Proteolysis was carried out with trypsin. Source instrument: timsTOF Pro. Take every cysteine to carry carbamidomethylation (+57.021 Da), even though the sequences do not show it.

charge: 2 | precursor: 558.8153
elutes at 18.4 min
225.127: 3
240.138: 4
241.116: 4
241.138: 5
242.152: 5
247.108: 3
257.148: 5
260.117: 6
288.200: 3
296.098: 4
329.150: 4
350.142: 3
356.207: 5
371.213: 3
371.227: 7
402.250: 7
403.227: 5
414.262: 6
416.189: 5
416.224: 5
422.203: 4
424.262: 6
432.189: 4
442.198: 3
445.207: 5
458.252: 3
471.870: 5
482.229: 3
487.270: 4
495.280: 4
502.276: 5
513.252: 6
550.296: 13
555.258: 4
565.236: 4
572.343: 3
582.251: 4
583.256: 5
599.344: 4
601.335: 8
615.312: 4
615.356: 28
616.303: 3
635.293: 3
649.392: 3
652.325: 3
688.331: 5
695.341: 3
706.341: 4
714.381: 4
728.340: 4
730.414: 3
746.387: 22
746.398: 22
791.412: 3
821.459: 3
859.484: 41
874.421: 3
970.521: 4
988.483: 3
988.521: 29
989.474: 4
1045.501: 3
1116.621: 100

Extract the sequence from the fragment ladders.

The precursor ion at m/z 558.8153 carries charge 2+, so its neutral mass is 1115.616 Da.

y series, C-terminal residue first, counted from water plus a proton (19.018):
y2 288.200: +269.182 = tentatively L/I + R, order unknown
y3 402.250: +114.050 = N
y5 615.356: +213.106 = tentatively G + R, or N + V, order unknown
y6 746.398: +131.042 = M
y7 859.484: +113.086 = L/I
y8 988.521: +129.037 = E
MH+ minus the last y ion: 128.10 = K

b fragments, read from the N-terminus, starting with one proton (1.007):
b 371.227: +370.220 = a stretch that the mass alone does not identify
b 502.276: +131.049 = M
b 601.335: +99.059 = V

b 601.335 plus y 402.250 differs from the neutral mass plus two protons by 114.05 = N

Reading, N- to C-terminus: KELMVNN<gap 269.182> (unresolved stretches are given as masses). L stands for leucine or isoleucine, which have the same mass.

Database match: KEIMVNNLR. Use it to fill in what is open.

- LR: calculated 269.185, observed 269.182
Calculated mass 1115.612 Da; observed 1115.616 Da.

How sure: 99%
Interpreted peaks: b2-H2O (240.138), b2-NH3 (241.116), y2 (288.200), b3 (371.227), y3 (402.250), b4 (502.276), parent-NH3²⁺ (550.296), b5 (601.335), y5 (615.356), y6 (746.398), y7 (859.484), y8-H2O (970.521), y8 (988.521), parent (1116.621)